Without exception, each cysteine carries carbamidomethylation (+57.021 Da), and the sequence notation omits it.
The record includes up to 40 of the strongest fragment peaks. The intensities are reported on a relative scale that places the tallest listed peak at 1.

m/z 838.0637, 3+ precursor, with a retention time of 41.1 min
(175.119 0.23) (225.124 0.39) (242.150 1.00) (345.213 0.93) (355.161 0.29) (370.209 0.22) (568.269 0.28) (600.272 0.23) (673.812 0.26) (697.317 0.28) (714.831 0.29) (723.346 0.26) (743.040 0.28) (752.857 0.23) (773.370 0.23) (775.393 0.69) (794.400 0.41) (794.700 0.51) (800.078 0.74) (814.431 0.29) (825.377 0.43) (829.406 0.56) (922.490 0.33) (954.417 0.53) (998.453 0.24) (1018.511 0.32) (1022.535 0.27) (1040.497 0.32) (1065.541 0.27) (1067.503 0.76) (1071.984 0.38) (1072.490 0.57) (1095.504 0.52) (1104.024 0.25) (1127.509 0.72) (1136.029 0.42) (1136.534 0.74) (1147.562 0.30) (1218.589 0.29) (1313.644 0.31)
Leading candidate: LQQFFNHHM[+15.9949]FVLEQEEYTR (confidence 98%)
Modifications: oxidation on M9 | Elemental formula: C114H162N30O33S | Theoretical neutral mass: 2511.1641 Da | Error: +2.0 ppm | Cleavages seen: 11 of 18 | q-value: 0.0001 | Protein match: Myosin heavy chain, muscle (PSYICH_LOCUS1747, A0A9P0CEG7) | Residues: 484-502 | Neutral mass: 2511.169 Da
Fragment assignments: y1 at 175.119 | b2-NH3 at 225.124 | b2 at 242.150 | b3 at 370.209 | y4 at 568.269 | b9²⁺ at 600.272 | b10²⁺ at 673.812 | y5 at 697.317 | b11-NH3²⁺ at 714.831 | b11²⁺ at 723.346 | y6 at 825.377 | y7 at 954.417 | y15²⁺ at 998.453 | y8 at 1067.503 | y16²⁺ at 1071.984 | y16²⁺+i at 1072.490 | y17-CH4SO²⁺ at 1104.024 | y17-NH3²⁺ at 1127.509 | y17²⁺ at 1136.029 | y17²⁺+i at 1136.534 | y10 at 1313.644

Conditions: The biological material was derived from Psylliodes chrysocephalus. Experimental condition: material: whole body, adult females (pool of 4). Digestion of the proteins employed trypsin. MS instrument: Q Exactive | fragmentation: HCD.